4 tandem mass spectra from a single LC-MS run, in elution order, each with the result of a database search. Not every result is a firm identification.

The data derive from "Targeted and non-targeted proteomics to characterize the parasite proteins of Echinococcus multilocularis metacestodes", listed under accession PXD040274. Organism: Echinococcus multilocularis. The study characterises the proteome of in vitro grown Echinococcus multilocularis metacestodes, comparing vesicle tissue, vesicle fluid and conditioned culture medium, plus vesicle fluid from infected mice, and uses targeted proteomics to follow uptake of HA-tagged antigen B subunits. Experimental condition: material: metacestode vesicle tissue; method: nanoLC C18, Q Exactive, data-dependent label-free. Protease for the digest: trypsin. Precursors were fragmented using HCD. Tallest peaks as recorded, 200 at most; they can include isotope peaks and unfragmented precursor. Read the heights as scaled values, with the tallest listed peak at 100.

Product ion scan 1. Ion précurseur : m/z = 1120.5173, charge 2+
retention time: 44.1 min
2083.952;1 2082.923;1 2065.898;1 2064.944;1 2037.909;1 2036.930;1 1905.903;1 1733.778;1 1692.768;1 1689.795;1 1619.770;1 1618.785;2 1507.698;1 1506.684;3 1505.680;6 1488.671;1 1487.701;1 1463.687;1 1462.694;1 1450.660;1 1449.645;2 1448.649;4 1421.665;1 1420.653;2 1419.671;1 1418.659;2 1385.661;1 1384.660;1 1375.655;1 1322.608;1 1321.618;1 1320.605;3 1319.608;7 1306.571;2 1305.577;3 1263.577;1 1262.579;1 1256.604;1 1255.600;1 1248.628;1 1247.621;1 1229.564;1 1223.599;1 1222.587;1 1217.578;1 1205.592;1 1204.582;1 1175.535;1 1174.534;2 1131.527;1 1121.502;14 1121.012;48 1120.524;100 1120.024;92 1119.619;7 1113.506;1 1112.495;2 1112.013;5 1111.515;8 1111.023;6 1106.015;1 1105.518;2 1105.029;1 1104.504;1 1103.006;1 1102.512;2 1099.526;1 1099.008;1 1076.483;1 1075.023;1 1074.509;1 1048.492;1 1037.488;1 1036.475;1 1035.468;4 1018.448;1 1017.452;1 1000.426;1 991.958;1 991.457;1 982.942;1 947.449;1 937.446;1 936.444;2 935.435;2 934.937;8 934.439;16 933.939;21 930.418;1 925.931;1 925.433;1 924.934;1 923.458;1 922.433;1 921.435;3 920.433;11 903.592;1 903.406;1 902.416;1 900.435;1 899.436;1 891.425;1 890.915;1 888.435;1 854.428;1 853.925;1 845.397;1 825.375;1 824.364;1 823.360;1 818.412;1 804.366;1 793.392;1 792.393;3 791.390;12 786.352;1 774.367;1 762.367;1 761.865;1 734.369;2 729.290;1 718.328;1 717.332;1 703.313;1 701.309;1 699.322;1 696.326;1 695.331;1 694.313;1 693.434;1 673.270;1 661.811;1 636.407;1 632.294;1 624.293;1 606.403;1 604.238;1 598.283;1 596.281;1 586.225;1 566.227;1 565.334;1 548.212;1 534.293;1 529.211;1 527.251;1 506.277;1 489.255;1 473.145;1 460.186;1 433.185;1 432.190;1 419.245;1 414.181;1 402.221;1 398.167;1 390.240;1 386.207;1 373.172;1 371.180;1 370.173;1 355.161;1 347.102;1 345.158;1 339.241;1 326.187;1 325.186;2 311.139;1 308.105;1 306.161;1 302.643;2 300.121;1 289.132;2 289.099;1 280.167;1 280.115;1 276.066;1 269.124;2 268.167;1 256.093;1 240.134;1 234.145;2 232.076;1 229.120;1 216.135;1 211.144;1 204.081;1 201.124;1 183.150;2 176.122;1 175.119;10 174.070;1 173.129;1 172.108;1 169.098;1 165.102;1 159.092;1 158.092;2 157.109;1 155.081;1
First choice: GSLDC[Carbamidomethyl]ALSIMRDEGPMSLMR isolated at M+1 (high, 99%)
PTMs: carbamidomethylation on C5
Calculated mass: 2238.0265 Da
What each peak is:
  175.119 y_1
  306.161 y_2
  419.245 y_3
  506.277 y_4
  734.369 y_6
  791.390 y_7
  920.433 y_8
  1035.468 y_9
  596.281 y_10²⁺
  661.811 y_11²⁺
  761.865 y_13²⁺
  818.412 y_14²⁺
  853.925 y_15²⁺
  933.939 y_16²⁺
  991.457 y_17²⁺
  373.172 b_4
  604.238 b_6
  717.332 b_7
  804.366 b_8
  1048.492 b_10
  1204.582 b_11
  1319.608 b_12
  1448.649 b_13
  1505.680 b_14
  1733.778 b_16
  2064.944 b_19
  157.109 y_1-H2O
  158.092 y_1-NH3
  289.132 y_2-NH3
  402.221 y_3-NH3
  489.255 y_4-NH3
  774.367 y_7-NH3
  902.416 y_8-H2O
  903.406 y_8-NH3
  1017.452 y_9-H2O
  1174.534 y_10-NH3
  1305.577 y_11-NH3
  1418.659 y_12-NH3
  1618.785 y_14-NH3
  1689.795 y_15-NH3
  845.397 y_15-NH3²⁺
  924.934 y_16-H2O²⁺
  925.433 y_16-NH3²⁺
  982.942 y_17-NH3²⁺
  240.134 b_3-H2O
  355.161 b_4-H2O
  586.225 b_6-H2O
  699.322 b_7-H2O
  786.352 b_8-H2O
  899.436 b_9-H2O
  1488.671 b_14-NH3
  1420.653 a_13
  2036.930 a_19
  1111.023 p-H2O²⁺
  1120.024 p²⁺
  155.081 internal GP
  173.129 internal SL-CO
  201.124 internal SL
  204.081 internal C[Carbamidomethyl]A-CO
  229.120 internal LD
  232.076 internal C[Carbamidomethyl]A
  276.066 internal DC[Carbamidomethyl]
  345.158 internal C[Carbamidomethyl]AL
  347.102 internal DC[Carbamidomethyl]A
  432.190 internal C[Carbamidomethyl]ALS
  460.186 internal LDC[Carbamidomethyl]A
  176.122 y_1 13C
  762.367 y_13²⁺ 13C
  792.393 y_7 13C
  793.392 y_7 13C2
  854.428 y_15²⁺ 13C
  900.435 b_9-H2O 13C
  921.435 y_8 13C
  922.433 y_8 13C2
  925.931 y_16-NH3²⁺ 13C
  934.439 y_16²⁺ 13C
  934.937 y_16²⁺ 13C2
  935.435 y_16²⁺ 13C3
  991.958 y_17²⁺ 13C
  1018.448 y_9-H2O 13C
  1036.475 y_9 13C
  1120.524 p²⁺ 13C
  1175.535 y_10-NH3 13C
  1205.592 b_11 13C
  1306.571 y_11-NH3 13C
  1320.605 b_12 13C
  1321.618 b_12 13C2
  1419.671 y_12-NH3 13C
  1421.665 a_13 13C
  1449.645 b_13 13C
  1450.660 b_13 13C2
  1506.684 b_14 13C
  1507.698 b_14 13C2

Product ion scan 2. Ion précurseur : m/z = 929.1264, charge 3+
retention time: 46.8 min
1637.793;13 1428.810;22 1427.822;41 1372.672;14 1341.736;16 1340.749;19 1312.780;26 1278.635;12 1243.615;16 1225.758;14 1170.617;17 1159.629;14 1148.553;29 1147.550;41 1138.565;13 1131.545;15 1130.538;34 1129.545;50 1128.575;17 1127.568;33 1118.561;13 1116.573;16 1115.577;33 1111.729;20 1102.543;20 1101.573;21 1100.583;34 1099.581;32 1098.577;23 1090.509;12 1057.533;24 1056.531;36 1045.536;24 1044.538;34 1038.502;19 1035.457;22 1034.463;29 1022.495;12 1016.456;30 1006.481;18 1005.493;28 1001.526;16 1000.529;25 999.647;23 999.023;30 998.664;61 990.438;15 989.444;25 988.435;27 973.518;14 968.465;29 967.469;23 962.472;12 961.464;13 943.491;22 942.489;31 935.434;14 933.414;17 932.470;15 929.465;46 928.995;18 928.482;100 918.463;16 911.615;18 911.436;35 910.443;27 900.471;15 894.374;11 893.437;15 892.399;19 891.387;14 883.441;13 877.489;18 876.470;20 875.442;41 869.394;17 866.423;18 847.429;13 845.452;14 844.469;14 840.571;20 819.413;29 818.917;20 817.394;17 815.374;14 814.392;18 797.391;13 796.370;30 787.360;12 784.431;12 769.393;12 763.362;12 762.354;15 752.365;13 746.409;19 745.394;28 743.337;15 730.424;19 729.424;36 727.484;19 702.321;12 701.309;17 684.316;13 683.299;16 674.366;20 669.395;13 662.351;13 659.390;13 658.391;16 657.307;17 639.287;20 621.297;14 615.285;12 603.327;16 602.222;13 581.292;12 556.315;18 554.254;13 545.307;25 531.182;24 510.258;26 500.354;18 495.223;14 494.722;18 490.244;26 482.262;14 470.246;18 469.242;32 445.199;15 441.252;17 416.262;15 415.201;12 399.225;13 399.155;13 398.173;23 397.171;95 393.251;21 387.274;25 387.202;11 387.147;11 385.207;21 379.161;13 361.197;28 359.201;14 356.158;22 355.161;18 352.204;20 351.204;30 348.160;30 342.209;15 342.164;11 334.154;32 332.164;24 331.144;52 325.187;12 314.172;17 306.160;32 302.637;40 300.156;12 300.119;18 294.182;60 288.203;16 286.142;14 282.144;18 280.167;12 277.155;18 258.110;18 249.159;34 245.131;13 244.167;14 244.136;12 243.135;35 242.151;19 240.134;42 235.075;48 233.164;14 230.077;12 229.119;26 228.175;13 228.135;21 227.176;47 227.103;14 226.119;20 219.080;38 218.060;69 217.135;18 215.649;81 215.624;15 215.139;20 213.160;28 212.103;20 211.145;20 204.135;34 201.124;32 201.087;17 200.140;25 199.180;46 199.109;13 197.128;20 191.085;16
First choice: FWSMMLHTLPPSDIANGTDLYVFK isolated at M+2 (fairly high, 90%)
PTMs: none
Calculated mass: 2782.3499 Da
What each peak is:
  294.182 y_2
  393.251 y_3
  197.128 y_3²⁺
  556.315 y_4
  669.395 y_5
  784.431 y_6
  942.489 y_8
  1056.531 y_9
  1127.568 y_10
  818.917 y_15²⁺
  875.442 y_16²⁺
  334.154 b_2
  933.414 b_7
  1034.463 b_8
  1147.550 b_9
  277.155 y_2-NH3
  1016.456 b_8-H2O
  1129.545 b_9-H2O
  306.160 a_2
  819.413 y_15²⁺ 13C
  943.491 y_8 13C
  1057.533 y_9 13C
  1128.575 y_10 13C
  1130.538 b_9-H2O 13C
  1131.545 b_9-H2O 13C2
  1148.553 b_9 13C

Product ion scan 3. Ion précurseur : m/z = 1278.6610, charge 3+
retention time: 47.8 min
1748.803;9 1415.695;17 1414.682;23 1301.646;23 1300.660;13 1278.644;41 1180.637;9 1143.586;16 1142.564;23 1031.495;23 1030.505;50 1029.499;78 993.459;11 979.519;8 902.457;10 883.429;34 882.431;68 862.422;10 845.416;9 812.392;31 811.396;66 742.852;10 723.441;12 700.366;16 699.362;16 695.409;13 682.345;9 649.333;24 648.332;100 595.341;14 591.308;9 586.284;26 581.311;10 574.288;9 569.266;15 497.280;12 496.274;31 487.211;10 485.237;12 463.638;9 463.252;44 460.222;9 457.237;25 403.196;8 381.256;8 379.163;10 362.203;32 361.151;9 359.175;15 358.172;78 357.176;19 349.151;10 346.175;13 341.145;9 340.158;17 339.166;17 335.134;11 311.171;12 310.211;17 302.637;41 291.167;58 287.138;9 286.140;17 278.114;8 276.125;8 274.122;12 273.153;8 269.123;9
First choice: TQQVEIYNTVAKPIVADVLNGYNGTIFAYGQTASGK isolated at M+3 (medium, 75%) / TQQVEIYNTVAKPIVADVLN[Deamidated]GYNGTIFAYGQTASGK isolated at M+2 (very low, 10%)
The 1 Da shift has two readings: isotope or deamidation.
What each peak is, taking the likeliest candidate:
  291.167 y_3
  362.203 y_4
  463.252 y_5
  591.308 y_6
  648.332 y_7
  811.396 y_8
  882.431 y_9
  1029.499 y_10
  1142.564 y_11
  1300.660 y_13
  1414.682 y_14
  1748.803 y_17
  358.172 b_3
  457.237 b_4
  586.284 b_5
  699.362 b_6
  862.422 b_7
  273.153 y_3-H2O
  574.288 y_6-NH3
  340.158 b_3-H2O
  341.145 b_3-NH3
  569.266 b_5-NH3
  682.345 b_6-NH3
  845.416 b_7-NH3
  278.114 internal YN
  286.140 internal VAD
  310.211 internal PIV
  335.134 internal NGY
  339.166 internal QVE-H2O
  349.151 internal YGQ
  357.176 internal QVE
  361.151 internal YNT-H2O
  379.163 internal YNT
  485.237 internal QQVE
  496.274 internal PIVAD
  595.341 internal PIVADV
  359.175 b_3 13C
  497.280 internal PIVAD 13C
  649.333 y_7 13C
  700.366 b_6 13C
  883.429 y_9 13C
  1030.505 y_10 13C
  1415.695 y_14 13C

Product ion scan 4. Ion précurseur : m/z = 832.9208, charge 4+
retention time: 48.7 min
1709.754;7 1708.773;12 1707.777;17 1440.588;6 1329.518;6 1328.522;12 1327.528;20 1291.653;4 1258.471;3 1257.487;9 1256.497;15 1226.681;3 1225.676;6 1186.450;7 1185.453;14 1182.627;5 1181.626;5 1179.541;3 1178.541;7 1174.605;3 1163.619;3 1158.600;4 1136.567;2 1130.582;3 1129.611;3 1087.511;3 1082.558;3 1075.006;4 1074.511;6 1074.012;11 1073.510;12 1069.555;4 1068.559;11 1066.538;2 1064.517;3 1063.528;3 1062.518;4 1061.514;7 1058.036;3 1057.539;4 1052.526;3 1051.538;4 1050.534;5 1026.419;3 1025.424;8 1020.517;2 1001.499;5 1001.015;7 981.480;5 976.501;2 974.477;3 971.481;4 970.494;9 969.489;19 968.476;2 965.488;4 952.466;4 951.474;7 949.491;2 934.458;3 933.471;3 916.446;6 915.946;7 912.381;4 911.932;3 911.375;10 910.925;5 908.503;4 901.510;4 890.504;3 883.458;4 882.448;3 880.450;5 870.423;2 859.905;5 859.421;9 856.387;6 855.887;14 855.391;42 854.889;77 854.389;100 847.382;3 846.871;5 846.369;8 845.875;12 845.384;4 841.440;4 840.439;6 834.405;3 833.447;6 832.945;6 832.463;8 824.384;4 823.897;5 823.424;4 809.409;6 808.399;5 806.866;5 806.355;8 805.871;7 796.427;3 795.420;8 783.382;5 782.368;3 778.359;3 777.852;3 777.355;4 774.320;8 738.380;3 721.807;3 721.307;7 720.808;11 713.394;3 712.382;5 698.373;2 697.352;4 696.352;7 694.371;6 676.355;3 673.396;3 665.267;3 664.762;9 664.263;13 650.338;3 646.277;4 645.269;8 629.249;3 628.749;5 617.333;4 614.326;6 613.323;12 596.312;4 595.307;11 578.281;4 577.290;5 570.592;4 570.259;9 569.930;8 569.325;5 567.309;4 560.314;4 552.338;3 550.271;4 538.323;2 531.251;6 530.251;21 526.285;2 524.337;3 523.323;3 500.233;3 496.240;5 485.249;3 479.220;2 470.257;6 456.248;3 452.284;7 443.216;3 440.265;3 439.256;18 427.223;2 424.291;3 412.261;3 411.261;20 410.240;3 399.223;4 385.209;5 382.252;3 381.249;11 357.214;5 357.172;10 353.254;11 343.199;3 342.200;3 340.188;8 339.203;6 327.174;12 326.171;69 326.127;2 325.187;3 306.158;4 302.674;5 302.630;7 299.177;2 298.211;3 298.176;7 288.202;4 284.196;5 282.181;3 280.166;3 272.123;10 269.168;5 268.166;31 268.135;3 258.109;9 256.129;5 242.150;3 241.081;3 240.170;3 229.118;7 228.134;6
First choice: VSSPELVQEVLPDLIPGLIAAC[Carbamidomethyl]NHEDSHMR isolated at M+2 (high, 99%)
PTMs: carbamidomethylation on C22
Calculated mass: 3325.6435 Da
What each peak is:
  306.158 y_2
  443.216 y_3
  530.251 y_4
  645.269 y_5
  774.320 y_6
  911.375 y_7
  1025.424 y_8
  1185.453 y_9
  1256.497 y_10
  628.749 y_10²⁺
  1327.528 y_11
  664.263 y_11²⁺
  1440.588 y_12
  720.808 y_12²⁺
  777.355 y_13²⁺
  805.871 y_14²⁺
  1707.777 y_15
  854.389 y_15²⁺
  569.930 y_15³⁺
  910.925 y_16²⁺
  1073.510 y_19²⁺
  500.233 b_5
  613.323 b_6
  712.382 b_7
  840.439 b_8
  969.489 b_9
  1068.559 b_10
  1181.626 b_11
  845.384 y_15-H2O²⁺
  845.875 y_15-NH3²⁺
  1064.517 y_19-H2O²⁺
  256.129 b_3-H2O
  595.307 b_6-H2O
  694.371 b_7-H2O
  823.424 b_8-NH3
  951.474 b_9-H2O
  952.466 b_9-NH3
  1050.534 b_10-H2O
  1163.619 b_11-H2O
  228.134 internal VQ
  229.118 internal EV
  258.109 internal QE
  268.166 internal IPG
  272.123 internal SSP
  284.196 internal GLI
  298.211 internal LIA
  326.171 internal LPD
  340.188 internal PEL
  342.200 internal ELV
  381.249 internal LIPG
  439.256 internal PELV
  452.284 internal PGLIA
  456.248 internal VQEV
  470.257 internal ELVQ
  523.323 internal PGLIAA
  696.352 internal PELVQE
  269.168 internal IPG 13C
  327.174 internal LPD 13C
  382.252 internal LIPG 13C
  531.251 y_4 13C
  596.312 b_6-H2O 13C
  614.326 b_6 13C
  629.249 y_10²⁺ 13C
  646.277 y_5 13C
  664.762 y_11²⁺ 13C
  665.267 y_11²⁺ 13C2
  697.352 internal PELVQE 13C
  721.307 y_12²⁺ 13C
  721.807 y_12²⁺ 13C2
  777.852 y_13²⁺ 13C
  778.359 y_13²⁺ 13C2
  841.440 b_8 13C
  846.369 y_15-NH3²⁺ 13C
  846.871 y_15-NH3²⁺ 13C2
  854.889 y_15²⁺ 13C
  855.391 y_15²⁺ 13C2
  855.887 y_15²⁺ 13C3
  912.381 y_7 13C
  970.494 b_9 13C
  1026.419 y_8 13C
  1051.538 b_10-H2O 13C
  1069.555 b_10 13C
  1074.012 y_19²⁺ 13C
  1074.511 y_19²⁺ 13C2
  1075.006 y_19²⁺ 13C3
  1182.627 b_11 13C
  1186.450 y_9 13C
  1328.522 y_11 13C
  1329.518 y_11 13C2
  1708.773 y_15 13C